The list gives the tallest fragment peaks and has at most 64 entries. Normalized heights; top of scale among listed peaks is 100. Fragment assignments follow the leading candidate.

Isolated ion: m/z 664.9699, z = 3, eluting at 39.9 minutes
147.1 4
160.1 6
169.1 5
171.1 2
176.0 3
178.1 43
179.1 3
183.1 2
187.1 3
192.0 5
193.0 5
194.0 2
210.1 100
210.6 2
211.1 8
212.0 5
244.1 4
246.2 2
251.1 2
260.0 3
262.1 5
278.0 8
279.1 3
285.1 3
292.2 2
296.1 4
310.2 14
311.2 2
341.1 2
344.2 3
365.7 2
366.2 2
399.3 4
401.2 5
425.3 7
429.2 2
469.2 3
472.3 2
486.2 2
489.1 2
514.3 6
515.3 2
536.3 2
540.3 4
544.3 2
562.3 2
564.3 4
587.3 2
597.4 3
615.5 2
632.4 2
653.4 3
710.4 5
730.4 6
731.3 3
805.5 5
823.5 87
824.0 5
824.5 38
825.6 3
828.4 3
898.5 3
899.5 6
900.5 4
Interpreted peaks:
262.1,y2
562.3,y5
730.4,y7
898.5,y9
285.1,b2
828.4,b7
899.5,b8
544.3,y5-H2O
731.3,y7 13C
900.5,b8 13C
Peptide call: FHPDTDDAPVPAPAGDQKD [70%] or something unlisted [30%]
Neutral mass: 1991.888 Da

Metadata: Proteolysis: trypsin. Fragmentation used: HCD. Fragment tolerance: 0.5 m/z.